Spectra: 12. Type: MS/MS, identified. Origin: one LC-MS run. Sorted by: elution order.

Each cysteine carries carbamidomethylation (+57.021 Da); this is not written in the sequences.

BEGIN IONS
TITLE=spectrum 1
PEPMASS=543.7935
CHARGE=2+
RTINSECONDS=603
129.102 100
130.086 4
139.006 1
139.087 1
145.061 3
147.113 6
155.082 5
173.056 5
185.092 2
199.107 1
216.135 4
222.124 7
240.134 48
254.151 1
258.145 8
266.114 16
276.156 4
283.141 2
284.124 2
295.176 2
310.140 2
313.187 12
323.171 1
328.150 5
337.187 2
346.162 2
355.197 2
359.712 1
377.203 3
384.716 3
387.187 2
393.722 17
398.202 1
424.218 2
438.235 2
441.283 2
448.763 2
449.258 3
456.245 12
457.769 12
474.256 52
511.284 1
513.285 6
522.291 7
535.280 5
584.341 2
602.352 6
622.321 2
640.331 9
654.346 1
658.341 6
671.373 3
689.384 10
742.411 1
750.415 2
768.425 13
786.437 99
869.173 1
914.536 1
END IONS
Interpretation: (carb)-EKPSKPTEK
Estimated probability: 0.99
PTMs: carbamylation on the N-terminus; Mass error: +0.7 ppm; Intensity explained: 78%; Backbone bonds with an ion: 8 of 8; Residues the ladder does not order: none
Fragment assignments:
* 129.10 = y(1)-H2O
* 130.09 = y(1)-NH3
* 145.06 = a(1)
* 147.11 = y(1)
* 173.06 = b(1)
* 185.09 = internal-PS
* 199.11 = internal-PT
* 216.14 = internal-SK
* 258.15 = y(2)-H2O
* 276.16 = y(2)
* 283.14 = b(2)-H2O
* 284.12 = b(2)-NH3
* 295.18 = internal-KPS-H2O
* 310.14 = internal-PTE-H2O
* 313.19 = internal-KPS
* 328.15 = internal-PTE
* 377.20 = y(3)
* 384.72 = y(7)-H2O^2+
* 393.72 = y(7)^2+
* 398.20 = b(3)
* 441.28 = internal-KPSK
* 448.76 = y(8)-H2O^2+
* 449.26 = y(8)-NH3^2+
* 456.25 = y(4)-H2O
* 457.77 = y(8)^2+
* 474.26 = y(4)
* 511.28 = internal-PSKPT
* 535.28 = precursor-NH3^2+
* 584.34 = y(5)-H2O
* 602.35 = y(5)
* 640.33 = internal-PSKPTE
* 671.37 = y(6)-H2O
* 689.38 = y(6)
* 768.43 = y(7)-H2O
* 786.44 = y(7)
* 914.54 = y(8)

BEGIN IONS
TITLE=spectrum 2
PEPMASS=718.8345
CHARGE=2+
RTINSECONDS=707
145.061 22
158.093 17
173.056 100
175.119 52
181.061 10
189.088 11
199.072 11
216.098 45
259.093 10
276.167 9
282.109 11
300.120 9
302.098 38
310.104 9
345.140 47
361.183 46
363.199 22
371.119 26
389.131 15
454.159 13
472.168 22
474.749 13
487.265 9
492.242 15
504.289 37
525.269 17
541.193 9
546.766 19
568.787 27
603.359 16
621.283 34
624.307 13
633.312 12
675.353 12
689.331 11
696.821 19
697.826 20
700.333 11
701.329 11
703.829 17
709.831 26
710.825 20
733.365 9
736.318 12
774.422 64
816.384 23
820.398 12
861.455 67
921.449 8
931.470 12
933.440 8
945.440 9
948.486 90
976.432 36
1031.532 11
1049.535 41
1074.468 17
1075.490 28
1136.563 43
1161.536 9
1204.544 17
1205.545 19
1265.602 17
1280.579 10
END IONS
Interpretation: SQEVTRDEESTR
Estimated probability: 0.90
PTMs: none; Mass error: +0.4 ppm; Intensity explained: 29%; Backbone bonds with an ion: 8 of 11; Residues the ladder does not order: S1-Q2, V4-R6
Fragment assignments:
* 158.09 = y(1)-NH3
* 175.12 = y(1)
* 199.07 = b(2)-NH3
* 216.10 = b(2)
* 276.17 = y(2)
* 345.14 = b(3)
* 363.20 = y(3)
* 492.24 = y(4)
* 546.77 = y(9)^2+
* 621.28 = y(5)
* 709.83 = precursor-H2O^2+
* 736.32 = y(6)
* 816.38 = b(7)
* 976.43 = y(8)-NH3
* 1074.47 = b(9)
* 1204.54 = y(10)-NH3
* 1205.55 = y(10)-NH3 M+1

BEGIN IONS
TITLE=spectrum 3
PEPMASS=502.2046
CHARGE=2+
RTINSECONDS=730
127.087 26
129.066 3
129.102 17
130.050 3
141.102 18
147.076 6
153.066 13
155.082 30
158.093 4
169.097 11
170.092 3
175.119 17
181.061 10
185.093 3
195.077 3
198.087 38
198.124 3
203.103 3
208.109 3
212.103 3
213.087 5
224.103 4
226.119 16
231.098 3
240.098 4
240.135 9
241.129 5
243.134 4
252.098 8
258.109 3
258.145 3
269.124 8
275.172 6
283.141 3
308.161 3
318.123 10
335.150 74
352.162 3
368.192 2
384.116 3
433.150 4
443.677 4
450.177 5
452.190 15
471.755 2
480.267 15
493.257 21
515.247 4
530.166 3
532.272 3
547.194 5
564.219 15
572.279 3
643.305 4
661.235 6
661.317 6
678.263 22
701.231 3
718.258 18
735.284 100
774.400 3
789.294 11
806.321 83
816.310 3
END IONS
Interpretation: (carb)-GPAGNNDCR
Estimated probability: 0.99
PTMs: carbamylation on the N-terminus; Mass error: +0.9 ppm; Intensity explained: 66%; Backbone bonds with an ion: 8 of 8; Residues the ladder does not order: none
Fragment assignments:
* 129.07 = internal-AG
* 141.10 = internal-PA-CO
* 158.09 = y(1)-NH3
* 169.10 = internal-PA
* 170.09 = a(2)
* 175.12 = y(1)
* 198.09 = b(2)
* 226.12 = internal-PAG
* 241.13 = a(3)
* 269.12 = b(3)
* 318.12 = y(2)-NH3
* 335.15 = y(2)
* 433.15 = y(3)-NH3
* 443.68 = y(8)-NH3^2+
* 450.18 = y(3)
* 452.19 = y(8)^2+
* 547.19 = y(4)-NH3
* 564.22 = y(4)
* 661.24 = y(5)-NH3
* 678.26 = y(5)
* 718.26 = y(6)-NH3
* 735.28 = y(6)
* 789.29 = y(7)-NH3
* 806.32 = y(7)

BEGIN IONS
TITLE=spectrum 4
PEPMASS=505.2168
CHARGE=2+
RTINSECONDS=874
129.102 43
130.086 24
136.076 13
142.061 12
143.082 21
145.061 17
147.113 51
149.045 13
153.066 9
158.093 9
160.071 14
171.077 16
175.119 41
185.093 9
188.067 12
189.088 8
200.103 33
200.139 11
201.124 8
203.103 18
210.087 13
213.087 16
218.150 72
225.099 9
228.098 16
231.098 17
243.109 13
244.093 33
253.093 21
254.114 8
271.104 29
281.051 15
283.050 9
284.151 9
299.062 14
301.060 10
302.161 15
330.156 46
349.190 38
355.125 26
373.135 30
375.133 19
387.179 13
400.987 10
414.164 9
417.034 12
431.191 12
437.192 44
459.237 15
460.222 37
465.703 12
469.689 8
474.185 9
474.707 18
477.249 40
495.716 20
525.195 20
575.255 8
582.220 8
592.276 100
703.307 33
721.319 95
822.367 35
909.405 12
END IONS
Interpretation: (carb)-GSTEDQMAK
Estimated probability: 0.99
PTMs: carbamylation on the N-terminus; Mass error: +0.8 ppm; Intensity explained: 61%; Backbone bonds with an ion: 8 of 8; Residues the ladder does not order: none
Fragment assignments:
* 129.10 = y(1)-H2O
* 130.09 = y(1)-NH3
* 147.11 = y(1)
* 160.07 = a(2)
* 171.08 = internal-ST-H2O
* 188.07 = b(2)
* 189.09 = internal-ST
* 200.14 = y(2)-H2O
* 201.12 = y(2)-NH3
* 203.10 = internal-TE-CO
* 213.09 = internal-TE-H2O
* 218.15 = y(2)
* 231.10 = internal-TE
* 244.09 = internal-DQ
* 271.10 = b(3)-H2O
* 349.19 = y(3)
* 355.13 = internal-EDQ-H2O
* 373.14 = internal-EDQ
* 375.13 = internal-DQM
* 459.24 = y(4)-H2O
* 460.22 = y(4)-NH3
* 474.19 = internal-TEDQ
* 477.25 = y(4)
* 575.26 = y(5)-NH3
* 592.28 = y(5)
* 703.31 = y(6)-H2O
* 721.32 = y(6)
* 822.37 = y(7)
* 909.41 = y(8)

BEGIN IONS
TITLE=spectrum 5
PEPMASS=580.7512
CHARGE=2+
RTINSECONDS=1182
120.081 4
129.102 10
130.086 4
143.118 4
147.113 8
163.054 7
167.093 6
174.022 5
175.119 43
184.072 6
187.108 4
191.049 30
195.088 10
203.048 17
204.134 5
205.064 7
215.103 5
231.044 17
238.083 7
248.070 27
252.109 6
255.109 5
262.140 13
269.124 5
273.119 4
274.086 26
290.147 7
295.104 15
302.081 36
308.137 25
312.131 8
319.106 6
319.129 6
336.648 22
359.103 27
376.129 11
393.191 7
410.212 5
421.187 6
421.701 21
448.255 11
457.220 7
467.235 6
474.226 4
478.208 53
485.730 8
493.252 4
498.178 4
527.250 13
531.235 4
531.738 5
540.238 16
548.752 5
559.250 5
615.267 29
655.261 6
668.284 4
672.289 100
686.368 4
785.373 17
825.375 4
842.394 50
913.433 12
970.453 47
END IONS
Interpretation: (carb)-M(ox)GAGLGHGMDR
Estimated probability: 0.99
PTMs: carbamylation on the N-terminus and oxidation on M1; Mass error: +1.4 ppm; Intensity explained: 66%; Backbone bonds with an ion: 10 of 10; Residues the ladder does not order: none
Fragment assignments:
* 163.05 = a(1)
* 167.09 = internal-GH-CO
* 175.12 = y(1)
* 184.07 = b(2)-CH4SO
* 191.05 = b(1)
* 195.09 = internal-GH
* 248.07 = b(2)
* 252.11 = internal-GHG
* 255.11 = b(3)-CH4SO
* 273.12 = y(2)-NH3
* 290.15 = y(2)
* 308.14 = y(5)^2+
* 312.13 = b(4)-CH4SO
* 319.11 = b(3)
* 336.65 = y(6)^2+
* 376.13 = b(4)
* 393.19 = y(7)^2+
* 421.19 = y(3)
* 421.70 = y(8)^2+
* 457.22 = y(9)^2+
* 478.21 = y(4)
* 485.73 = y(10)^2+
* 548.75 = precursor-CH4SO^2+
* 615.27 = y(5)
* 655.26 = y(6)-NH3
* 672.29 = y(6)
* 785.37 = y(7)
* 825.38 = y(8)-NH3
* 842.39 = y(8)
* 913.43 = y(9)
* 970.45 = y(10)

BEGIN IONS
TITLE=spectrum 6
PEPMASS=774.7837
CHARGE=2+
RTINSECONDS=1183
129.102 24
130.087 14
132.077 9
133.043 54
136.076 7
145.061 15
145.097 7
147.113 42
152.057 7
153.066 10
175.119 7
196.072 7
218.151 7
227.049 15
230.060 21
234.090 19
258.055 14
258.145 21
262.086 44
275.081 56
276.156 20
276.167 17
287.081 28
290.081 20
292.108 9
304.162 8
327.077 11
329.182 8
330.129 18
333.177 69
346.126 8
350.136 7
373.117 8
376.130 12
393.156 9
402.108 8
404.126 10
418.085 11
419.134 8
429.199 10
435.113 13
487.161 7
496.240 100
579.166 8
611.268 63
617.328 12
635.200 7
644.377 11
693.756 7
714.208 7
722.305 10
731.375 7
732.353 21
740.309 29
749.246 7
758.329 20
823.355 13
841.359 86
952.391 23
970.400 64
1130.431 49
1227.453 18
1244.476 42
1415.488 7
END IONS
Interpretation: (carb)-TCNCETEDYGEK
Estimated probability: 0.99
PTMs: carbamylation on the N-terminus; Mass error: +1.6 ppm; Intensity explained: 74%; Backbone bonds with an ion: 11 of 11; Residues the ladder does not order: none
Fragment assignments:
* 129.10 = y(1)-H2O
* 130.09 = y(1)-NH3
* 133.04 = imm(C(cam))
* 136.08 = imm(Y)
* 145.06 = b(1)
* 147.11 = y(1)
* 258.15 = y(2)-H2O
* 262.09 = internal-CE-CO
* 275.08 = internal-CN
* 276.16 = y(2)
* 287.08 = b(2)-H2O
* 290.08 = internal-CE
* 333.18 = y(3)
* 346.13 = internal-TED
* 350.14 = internal-YGE
* 402.11 = b(3)-NH3
* 404.13 = internal-NCE
* 419.13 = b(3)
* 435.11 = internal-CNC
* 496.24 = y(4)
* 579.17 = b(4)
* 611.27 = y(5)
* 693.76 = y(11)-H2O^2+
* 722.31 = y(6)-H2O
* 740.31 = y(6)
* 823.36 = y(7)-H2O
* 841.36 = y(7)
* 952.39 = y(8)-H2O
* 970.40 = y(8)
* 1130.43 = y(9)
* 1227.45 = y(10)-NH3
* 1244.48 = y(10)

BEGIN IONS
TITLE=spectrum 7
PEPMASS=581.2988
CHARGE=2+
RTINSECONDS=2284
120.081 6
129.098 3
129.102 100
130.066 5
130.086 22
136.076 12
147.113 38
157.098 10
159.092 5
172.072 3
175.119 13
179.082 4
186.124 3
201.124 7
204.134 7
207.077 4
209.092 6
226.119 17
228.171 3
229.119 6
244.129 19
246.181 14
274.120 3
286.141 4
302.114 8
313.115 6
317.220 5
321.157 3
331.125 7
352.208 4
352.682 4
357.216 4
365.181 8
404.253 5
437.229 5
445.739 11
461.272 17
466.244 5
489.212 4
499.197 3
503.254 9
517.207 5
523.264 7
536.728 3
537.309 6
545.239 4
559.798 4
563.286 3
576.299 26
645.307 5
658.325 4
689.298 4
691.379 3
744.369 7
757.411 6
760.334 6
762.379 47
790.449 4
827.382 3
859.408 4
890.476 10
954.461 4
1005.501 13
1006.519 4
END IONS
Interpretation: (carb)-IDKWDGSAVK
Estimated probability: 0.99
PTMs: carbamylation on the N-terminus; Mass error: +0.4 ppm; Intensity explained: 64%; Backbone bonds with an ion: 9 of 9; Residues the ladder does not order: none
Fragment assignments:
* 129.10 = a(1)
* 130.09 = y(1)-NH3
* 147.11 = y(1)
* 157.10 = b(1)
* 159.09 = imm(W)
* 228.17 = y(2)-H2O
* 244.13 = a(2)
* 246.18 = y(2)
* 274.12 = internal-WD-CO
* 302.11 = internal-WD
* 317.22 = y(3)
* 331.13 = internal-DGSA
* 404.25 = y(4)
* 437.23 = y(8)-NH3^2+
* 445.74 = y(8)^2+
* 461.27 = y(5)
* 503.25 = y(9)^2+
* 545.24 = internal-DKWD
* 576.30 = y(6)
* 744.37 = y(7)-H2O
* 762.38 = y(7)
* 890.48 = y(8)
* 1005.50 = y(9)

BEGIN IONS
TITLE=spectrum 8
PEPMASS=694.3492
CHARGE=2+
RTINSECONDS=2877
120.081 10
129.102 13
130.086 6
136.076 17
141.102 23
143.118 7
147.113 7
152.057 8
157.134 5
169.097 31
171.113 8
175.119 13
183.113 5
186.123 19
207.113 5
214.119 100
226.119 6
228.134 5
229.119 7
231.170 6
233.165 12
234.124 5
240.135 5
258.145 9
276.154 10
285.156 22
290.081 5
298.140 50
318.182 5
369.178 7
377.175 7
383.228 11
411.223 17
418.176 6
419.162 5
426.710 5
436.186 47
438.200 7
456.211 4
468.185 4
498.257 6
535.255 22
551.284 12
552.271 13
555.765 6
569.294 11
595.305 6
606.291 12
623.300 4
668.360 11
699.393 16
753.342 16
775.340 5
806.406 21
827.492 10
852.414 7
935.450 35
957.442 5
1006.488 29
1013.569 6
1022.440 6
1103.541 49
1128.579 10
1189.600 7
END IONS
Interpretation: (carb)-GLAPAEISAVCEK
Estimated probability: 0.99
PTMs: carbamylation on the N-terminus; Mass error: +1.8 ppm; Intensity explained: 69%; Backbone bonds with an ion: 10 of 12; Residues the ladder does not order: G1-L2, I7-S8
Fragment assignments:
* 129.10 = y(1)-H2O
* 130.09 = y(1)-NH3
* 141.10 = internal-AP-CO
* 143.12 = internal-AV-CO
* 147.11 = y(1)
* 169.10 = internal-AP
* 171.11 = internal-AV
* 186.12 = a(2)
* 214.12 = b(2)
* 240.14 = internal-APA
* 258.15 = y(2)-H2O
* 276.15 = y(2)
* 285.16 = b(3)
* 290.08 = internal-CE
* 298.14 = internal-PAE
* 369.18 = internal-APAE
* 411.22 = internal-PAEI
* 418.18 = y(3)-H2O
* 419.16 = y(3)-NH3
* 436.19 = y(3)
* 498.26 = internal-PAEIS
* 535.26 = y(4)
* 552.27 = y(10)^2+
* 569.29 = internal-PAEISA
* 606.29 = y(5)
* 806.41 = y(7)
* 935.45 = y(8)
* 1006.49 = y(9)
* 1103.54 = y(10)

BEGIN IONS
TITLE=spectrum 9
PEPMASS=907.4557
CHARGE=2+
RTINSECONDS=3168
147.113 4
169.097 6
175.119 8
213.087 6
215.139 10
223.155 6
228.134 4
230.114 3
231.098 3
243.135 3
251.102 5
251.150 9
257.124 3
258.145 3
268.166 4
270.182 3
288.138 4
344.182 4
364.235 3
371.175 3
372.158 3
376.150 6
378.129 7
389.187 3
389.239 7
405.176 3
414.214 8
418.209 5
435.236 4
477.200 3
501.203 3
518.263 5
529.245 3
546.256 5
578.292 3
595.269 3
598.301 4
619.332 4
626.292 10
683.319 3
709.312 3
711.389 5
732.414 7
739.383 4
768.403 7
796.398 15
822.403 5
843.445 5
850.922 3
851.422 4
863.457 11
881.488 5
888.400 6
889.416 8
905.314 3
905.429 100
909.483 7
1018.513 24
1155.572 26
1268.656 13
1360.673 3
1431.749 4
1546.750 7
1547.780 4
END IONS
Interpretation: LGPN(deam)YLHIPVNCPYR
Estimated probability: 0.99
PTMs: deamidation on N4; Mass error: -0.7 ppm; Intensity explained: 67%; Backbone bonds with an ion: 11 of 14; Residues the ladder does not order: N4-Y5, P9-V10, P13-Y14
Fragment assignments:
* 175.12 = y(1)
* 213.09 = internal-PN(deam)
* 223.16 = internal-LH-CO
* 251.15 = internal-LH
* 268.17 = b(3)
* 364.24 = internal-LHI
* 376.15 = internal-PN(deam)Y
* 414.21 = internal-YLH
* 418.21 = y(3)-NH3
* 435.24 = y(3)
* 518.26 = a(5)
* 546.26 = b(5)
* 578.29 = y(9)^2+
* 595.27 = y(4)
* 626.29 = internal-PN(deam)YLH
* 709.31 = y(5)
* 768.40 = a(7)
* 796.40 = b(7)
* 822.40 = y(13)^2+
* 850.92 = y(14)^2+
* 851.42 = y(14)^2+ M+1
* 881.49 = a(8)
* 888.40 = y(7)-NH3
* 905.43 = y(7)
* 909.48 = b(8)
* 1018.51 = y(8)
* 1155.57 = y(9)
* 1268.66 = y(10)
* 1546.75 = y(12)

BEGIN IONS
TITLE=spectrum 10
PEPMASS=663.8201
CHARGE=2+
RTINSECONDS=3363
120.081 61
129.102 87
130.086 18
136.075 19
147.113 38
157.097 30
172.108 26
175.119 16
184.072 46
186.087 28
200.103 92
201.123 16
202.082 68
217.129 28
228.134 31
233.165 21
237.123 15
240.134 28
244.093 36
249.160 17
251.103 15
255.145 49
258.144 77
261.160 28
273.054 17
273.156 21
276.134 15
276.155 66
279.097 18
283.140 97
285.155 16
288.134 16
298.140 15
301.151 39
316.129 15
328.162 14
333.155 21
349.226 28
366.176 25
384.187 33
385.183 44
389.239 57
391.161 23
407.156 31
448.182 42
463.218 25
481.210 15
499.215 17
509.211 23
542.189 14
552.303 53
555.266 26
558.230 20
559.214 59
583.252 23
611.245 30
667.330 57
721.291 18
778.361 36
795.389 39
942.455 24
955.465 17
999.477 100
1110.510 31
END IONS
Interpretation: (carb)-GVQGFQDYIEK
Estimated probability: 0.99
PTMs: carbamylation on the N-terminus; Mass error: +0.4 ppm; Intensity explained: 58%; Backbone bonds with an ion: 9 of 10; Residues the ladder does not order: G1-V2
Fragment assignments:
* 120.08 = imm(F)
* 129.10 = y(1)-H2O
* 130.09 = y(1)-NH3
* 136.08 = imm(Y)
* 147.11 = y(1)
* 172.11 = a(2)
* 186.09 = internal-QG
* 200.10 = b(2)
* 228.13 = internal-VQ
* 244.09 = internal-QD
* 251.10 = internal-DY-CO
* 258.14 = y(2)-H2O
* 276.13 = internal-FQ
* 276.16 = y(2)
* 279.10 = internal-DY
* 285.16 = internal-VQG
* 328.16 = b(3)
* 333.16 = internal-QGF
* 385.18 = b(4)
* 389.24 = y(3)
* 391.16 = internal-FQD
* 407.16 = internal-QDY
* 448.18 = internal-GFQD
* 463.22 = y(7)-NH3^2+
* 552.30 = y(4)
* 555.27 = y(9)-H2O^2+
* 667.33 = y(5)
* 778.36 = y(6)-NH3
* 795.39 = y(6)
* 942.46 = y(7)
* 999.48 = y(8)
* 1110.51 = y(9)-NH3

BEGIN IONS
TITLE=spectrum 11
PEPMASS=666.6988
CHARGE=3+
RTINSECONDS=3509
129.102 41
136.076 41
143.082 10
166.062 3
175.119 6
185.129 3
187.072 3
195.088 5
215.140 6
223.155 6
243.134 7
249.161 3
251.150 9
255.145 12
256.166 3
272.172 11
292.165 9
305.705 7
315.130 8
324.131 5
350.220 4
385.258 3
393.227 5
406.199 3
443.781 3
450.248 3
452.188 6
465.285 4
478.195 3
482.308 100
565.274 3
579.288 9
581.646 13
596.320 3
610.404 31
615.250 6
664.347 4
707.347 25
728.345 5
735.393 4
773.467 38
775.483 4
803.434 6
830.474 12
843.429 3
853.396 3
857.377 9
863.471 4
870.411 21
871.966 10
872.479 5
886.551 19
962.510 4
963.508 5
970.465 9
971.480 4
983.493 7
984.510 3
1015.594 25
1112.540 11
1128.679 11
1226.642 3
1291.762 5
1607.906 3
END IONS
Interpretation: (carb)-VLHGEQYLELYKPLPR
Estimated probability: 0.99
PTMs: carbamylation on the N-terminus; Mass error: +0.6 ppm; Intensity explained: 76%; Backbone bonds with an ion: 15 of 15; Residues the ladder does not order: none
Fragment assignments:
* 136.08 = imm(Y)
* 143.08 = b(1)
* 175.12 = y(1)
* 187.07 = internal-GE
* 195.09 = internal-HG
* 215.14 = internal-LE-CO
* 223.16 = internal-LH-CO
* 243.13 = internal-LE
* 251.15 = internal-LH
* 255.15 = y(2)-NH3
* 256.17 = b(2)
* 272.17 = y(2)
* 292.17 = internal-YK
* 305.71 = y(5)^2+
* 315.13 = internal-GEQ
* 324.13 = internal-HGE
* 385.26 = y(3)
* 393.23 = b(3)
* 406.20 = internal-YLE
* 443.78 = y(7)^2+
* 450.25 = b(4)
* 452.19 = internal-HGEQ
* 465.29 = y(4)-NH3
* 478.20 = internal-GEQY
* 482.31 = y(4)
* 579.29 = b(5)
* 581.65 = y(14)^3+
* 610.40 = y(5)
* 707.35 = b(6)
* 773.47 = y(6)
* 803.43 = y(13)^2+
* 870.41 = b(7)
* 871.97 = y(14)^2+
* 886.55 = y(7)
* 983.49 = b(8)
* 1015.59 = y(8)
* 1112.54 = b(9)
* 1128.68 = y(9)

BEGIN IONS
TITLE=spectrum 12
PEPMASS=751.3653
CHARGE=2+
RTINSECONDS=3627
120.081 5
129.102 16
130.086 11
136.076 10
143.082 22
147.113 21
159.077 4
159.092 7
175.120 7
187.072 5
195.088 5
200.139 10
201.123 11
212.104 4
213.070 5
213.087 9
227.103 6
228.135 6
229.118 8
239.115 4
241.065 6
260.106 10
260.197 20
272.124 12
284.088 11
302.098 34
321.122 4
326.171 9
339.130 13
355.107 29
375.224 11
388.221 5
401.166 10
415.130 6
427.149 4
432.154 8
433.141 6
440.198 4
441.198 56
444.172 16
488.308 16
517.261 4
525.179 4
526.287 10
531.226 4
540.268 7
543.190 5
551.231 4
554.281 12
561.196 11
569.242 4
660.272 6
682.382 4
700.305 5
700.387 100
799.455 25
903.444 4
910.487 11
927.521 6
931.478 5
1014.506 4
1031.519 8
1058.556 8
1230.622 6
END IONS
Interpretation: (carb)-VEGDMQVPDLDIK
Estimated probability: 0.99
PTMs: carbamylation on the N-terminus; Mass error: +2.0 ppm; Intensity explained: 69%; Backbone bonds with an ion: 10 of 12; Residues the ladder does not order: G3-D4, P8-D9
Fragment assignments:
* 129.10 = y(1)-H2O
* 130.09 = y(1)-NH3
* 143.08 = b(1)
* 147.11 = y(1)
* 159.08 = internal-EG-CO
* 187.07 = internal-EG
* 200.14 = internal-QV-CO
* 201.12 = internal-DL-CO
* 213.09 = internal-PD
* 228.14 = internal-QV
* 229.12 = internal-DL
* 260.11 = internal-MQ
* 260.20 = y(2)
* 272.12 = b(2)
* 284.09 = internal-EGD-H2O
* 302.10 = internal-EGD
* 326.17 = internal-PDL
* 375.22 = y(3)
* 432.15 = internal-GDMQ
* 433.14 = internal-EGDM
* 441.20 = internal-PDLD
* 444.17 = b(4)
* 488.31 = y(4)
* 554.28 = internal-PDLDI
* 682.38 = y(6)-H2O
* 700.39 = y(6)
* 799.46 = y(7)
* 910.49 = y(8)-NH3
* 927.52 = y(8)
* 1058.56 = y(9)

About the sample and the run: Species sampled: Homo sapiens. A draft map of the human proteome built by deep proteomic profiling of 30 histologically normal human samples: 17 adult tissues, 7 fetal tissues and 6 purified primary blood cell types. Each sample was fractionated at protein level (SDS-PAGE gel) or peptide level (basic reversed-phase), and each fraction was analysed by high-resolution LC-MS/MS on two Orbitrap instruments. Conditions of this sample: clinical group: histologically normal; time: adult; material: monocytes; extract: basic reversed-phase peptide fractionation; method: basic reversed-phase fractionation, LTQ Orbitrap Elite; fraction: 18. The digesting enzyme was trypsin. Fragmentation was done with HCD.